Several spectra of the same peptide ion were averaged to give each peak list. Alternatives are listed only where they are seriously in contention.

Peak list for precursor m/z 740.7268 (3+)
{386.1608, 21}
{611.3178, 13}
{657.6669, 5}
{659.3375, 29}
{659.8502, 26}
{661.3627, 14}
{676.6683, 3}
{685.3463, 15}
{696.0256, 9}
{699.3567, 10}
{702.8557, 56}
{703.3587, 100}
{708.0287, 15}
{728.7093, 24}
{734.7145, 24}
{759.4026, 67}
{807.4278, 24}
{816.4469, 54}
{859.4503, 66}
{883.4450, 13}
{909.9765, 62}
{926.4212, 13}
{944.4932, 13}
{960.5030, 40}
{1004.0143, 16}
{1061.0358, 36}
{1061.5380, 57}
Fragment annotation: y7 = 807.4278, y8 = 944.4932, y11++ = 659.3375, y12++ = 702.8557, y13++ = 759.4026, y15++ = 859.4503, y16++ = 909.9765, y17++ = 960.5030, y18++ = 1004.0143, y20++ = 1061.0358, b8 = 703.3587, b9 = 816.4469, b8-H2O = 685.3463, precursor-H2O+++ = 734.7145, y11++ isotope = 659.8502, y20++ isotope = 1061.5380
Candidates:
#1 VGGSTTSLLSPYLHFGELSVR, 99%
Chemical formula: C100H158N26O31
Calculated monoisotopic mass: 2219.1586 Da

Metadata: Sample organism: Zea mays. Tandem mass spectra were obtained by CID.